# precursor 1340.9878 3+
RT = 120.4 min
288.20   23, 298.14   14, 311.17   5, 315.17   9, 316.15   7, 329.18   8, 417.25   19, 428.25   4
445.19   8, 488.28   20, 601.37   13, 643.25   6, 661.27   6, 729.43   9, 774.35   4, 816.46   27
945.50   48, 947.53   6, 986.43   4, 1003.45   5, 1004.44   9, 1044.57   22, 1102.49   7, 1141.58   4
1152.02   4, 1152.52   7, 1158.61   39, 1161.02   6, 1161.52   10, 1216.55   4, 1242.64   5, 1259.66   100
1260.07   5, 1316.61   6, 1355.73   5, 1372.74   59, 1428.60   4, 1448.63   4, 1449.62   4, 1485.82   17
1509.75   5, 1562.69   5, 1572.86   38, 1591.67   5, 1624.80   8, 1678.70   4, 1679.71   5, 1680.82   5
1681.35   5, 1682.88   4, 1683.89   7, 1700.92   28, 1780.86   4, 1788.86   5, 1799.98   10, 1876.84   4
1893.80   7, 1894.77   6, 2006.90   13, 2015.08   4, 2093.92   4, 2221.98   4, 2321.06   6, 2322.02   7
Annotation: 288.20 y2 | 417.25 y3 | 488.28 y4 | 601.37 y5 | 729.43 y6 | 816.46 y7 | 945.50 y8 | 1044.57 y9 | 1158.61 y10 | 1259.66 y11 | 1372.74 y12 | 1485.82 y13 | 1572.86 y14 | 1700.92 y15 | 1799.98 y16 | 2015.08 y18 | 316.15 b3 | 445.19 b4 | 661.27 b6 | 774.35 b7 | 1004.44 b9 | 1428.60 b13 | 1591.67 b14 | 1678.70 b15 | 1893.80 b17 | 2006.90 b18 | 2093.92 b19 | 2221.98 b20 | 2321.06 b21 | 1161.02 b21^2 | 1141.58 y10-NH3 | 1242.64 y11-NH3 | 1355.73 y12-NH3 | 1683.89 y15-NH3 | 298.14 b3-H2O | 643.25 b6-H2O | 986.43 b9-H2O | 1102.49 b20-H2O^2 | 1152.02 b21-H2O^2 | 1152.52 b21-NH3^2 | 1216.55 b22-NH3^2 | 1260.07 b23-NH3^2 | 1316.61 b24-NH3^2 | 311.17 internal SQL-H2O | 315.17 internal SQV | 329.18 internal SQL | 428.25 internal LSQV | 1161.52 b21^2 M+1 | 1679.71 b15 M+1
Possible peptides:
#1 DSLEN[Deamidated]TLTESEAHYSSQLSQVQSLITNVESQLAEIR - 95%
Molecular formula: C169H274N46O67; Monoisotopic mass: 4019.9447 Da; Matched intensity: 90%; Bonds covered: 26 of 35; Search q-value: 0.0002; Protein match: Keratin, type I cuticular Ha4 (KRT34, O76011); Residues: 294-329; Precursor neutral mass: 4019.942 Da

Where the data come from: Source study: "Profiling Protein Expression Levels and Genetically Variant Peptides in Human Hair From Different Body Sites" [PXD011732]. The specimen is from Homo sapiens. Proteolysis was carried out with trypsin. Measured on Q Exactive (HCD).